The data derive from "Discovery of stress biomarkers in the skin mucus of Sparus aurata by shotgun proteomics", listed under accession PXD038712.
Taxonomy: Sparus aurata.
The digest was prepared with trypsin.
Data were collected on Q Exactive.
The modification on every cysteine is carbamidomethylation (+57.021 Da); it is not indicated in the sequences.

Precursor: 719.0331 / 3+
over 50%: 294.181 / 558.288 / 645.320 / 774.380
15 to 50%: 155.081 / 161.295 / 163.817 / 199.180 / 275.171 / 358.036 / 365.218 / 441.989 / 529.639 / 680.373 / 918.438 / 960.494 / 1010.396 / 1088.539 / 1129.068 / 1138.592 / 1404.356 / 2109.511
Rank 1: KVESCAVPPVAVCLSPADQK, strong
PTMs: only the fixed ones | Molecular formula: C92H155N25O30S2 | Theoretical neutral mass: 2154.0813 Da | Precursor mass error: -1.8 ppm | Intensity explained: 54% | Bonds covered: 7 of 19 | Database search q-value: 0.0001 | Source protein: Calpastatin (cast, A0A671UB59) | Protein positions: 515-534 | Species: Sparus aurata | Neutral mass: 2154.077 Da | Residues the ladder does not order: K1-V7, P8-V10, C13-L14, P16-D18, Q19-K20
Interpreted peaks:
275.171 y2
294.181 int VPP
365.218 int AVPP
558.288 y5
645.320 y6
774.380 b7
918.438 y8
1088.539 y10
1138.592 b11